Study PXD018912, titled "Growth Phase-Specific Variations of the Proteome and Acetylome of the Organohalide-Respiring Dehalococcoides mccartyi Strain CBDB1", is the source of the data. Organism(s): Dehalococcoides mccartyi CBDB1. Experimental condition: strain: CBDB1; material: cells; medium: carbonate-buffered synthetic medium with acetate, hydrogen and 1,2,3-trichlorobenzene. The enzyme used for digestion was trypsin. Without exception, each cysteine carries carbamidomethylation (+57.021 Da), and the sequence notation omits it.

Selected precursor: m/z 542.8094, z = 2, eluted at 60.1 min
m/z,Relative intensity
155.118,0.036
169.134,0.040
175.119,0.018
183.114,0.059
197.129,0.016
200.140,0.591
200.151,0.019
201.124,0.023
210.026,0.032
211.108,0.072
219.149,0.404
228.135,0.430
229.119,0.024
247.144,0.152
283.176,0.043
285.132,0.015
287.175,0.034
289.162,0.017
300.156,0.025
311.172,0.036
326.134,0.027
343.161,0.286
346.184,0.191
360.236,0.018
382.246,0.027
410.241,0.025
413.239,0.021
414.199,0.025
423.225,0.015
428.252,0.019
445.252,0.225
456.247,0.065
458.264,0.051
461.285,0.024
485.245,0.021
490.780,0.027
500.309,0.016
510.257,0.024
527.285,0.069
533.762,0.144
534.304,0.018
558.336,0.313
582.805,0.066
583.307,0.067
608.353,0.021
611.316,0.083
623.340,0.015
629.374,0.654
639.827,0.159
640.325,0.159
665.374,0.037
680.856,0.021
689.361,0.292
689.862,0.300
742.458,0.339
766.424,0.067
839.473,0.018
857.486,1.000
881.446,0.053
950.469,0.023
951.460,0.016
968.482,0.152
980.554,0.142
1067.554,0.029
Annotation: 175.119 -> y1 +R, 289.162 -> y2 +N, 346.184 -> y3 +G, 445.252 -> y4 +V, 558.336 -> y5 +L, 629.374 -> y6 +A, 742.458 -> y7 +I, 857.486 -> y8 +D, 228.135 -> b2 +NL, 343.161 -> b3 +D, 456.247 -> b4 +I, 527.285 -> b5 +A, 839.473 -> y8-H2O, 211.108 -> b2-NH3, 326.134 -> b3-NH3, 510.257 -> b5-NH3, 623.340 -> b6-NH3, 200.140 -> a2, 428.252 -> a4, 201.124 -> internal-LD-CO, 229.119 -> internal-LD, 300.156 -> internal-DIA, 413.239 -> internal-LDIA
Likeliest peptide: NLDIALVGNR
Confidence: secure, 99%
Modified residues: none | Cleavages seen: 8 of 9 | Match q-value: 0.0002 | Organism: Dehalococcoides mccartyi | Measured neutral mass: 1083.604 Da | Residues whose order the peaks leave open: N1-L2
Likely co-fragmented peptide: FVVGGPVSDTGFTGRK (3+), giving 247.144 -> b2, 360.236 -> y3, 461.285 -> y4, 608.353 -> y5, 665.374 -> y6, 766.424 -> y7, 881.446 -> y8, 968.482 -> y9, 1067.554 -> y10